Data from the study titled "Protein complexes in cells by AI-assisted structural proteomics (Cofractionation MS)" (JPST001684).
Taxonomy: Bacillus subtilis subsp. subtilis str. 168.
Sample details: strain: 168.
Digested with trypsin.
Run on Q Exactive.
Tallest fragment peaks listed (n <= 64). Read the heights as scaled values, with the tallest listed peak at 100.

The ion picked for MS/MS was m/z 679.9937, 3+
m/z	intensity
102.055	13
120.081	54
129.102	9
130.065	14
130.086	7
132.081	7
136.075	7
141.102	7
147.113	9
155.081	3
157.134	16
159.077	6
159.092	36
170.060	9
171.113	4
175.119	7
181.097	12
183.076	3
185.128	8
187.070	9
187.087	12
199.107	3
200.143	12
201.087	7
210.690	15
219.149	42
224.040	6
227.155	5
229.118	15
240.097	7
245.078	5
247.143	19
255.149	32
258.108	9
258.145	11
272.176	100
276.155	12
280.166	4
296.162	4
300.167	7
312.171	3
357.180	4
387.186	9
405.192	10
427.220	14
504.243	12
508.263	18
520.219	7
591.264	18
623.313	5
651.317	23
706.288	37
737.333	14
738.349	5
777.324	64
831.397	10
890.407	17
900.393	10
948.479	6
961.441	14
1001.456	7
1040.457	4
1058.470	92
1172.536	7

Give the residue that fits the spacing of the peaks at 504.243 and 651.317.
Spacing 147.074 -> phenylalanine (F), residue mass 147.068.

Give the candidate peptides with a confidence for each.
  FVEQFPTVEALADADEEK, probability 0.99

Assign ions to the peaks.
777.32 (y7) | 120.08 (imm(F)) | 219.15 (a2) | 706.29 (y6) | 651.32 (b5) | 247.14 (b2) | 591.26 (y5) | 890.41 (y8) | 427.22 (PTVE internal) | 961.44 (y9) | 102.06 (imm(E)) | 276.16 (y2) | 504.24 (b4) | 258.15 (y2-H2O) | 405.19 (y3) | 831.40 (b7-H2O) | 129.10 (y1-H2O) | 387.19 (y3-H2O) | 147.11 (y1) | 258.11 (ADA internal) | 130.09 (y1-NH3) | 1172.54 (y11-NH3) | 520.22 (y4) | 948.48 (b8) | 623.31 (a5)

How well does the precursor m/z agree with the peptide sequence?
Using the theoretical m/z of 679.9932, one obtains an error of +0.7 ppm.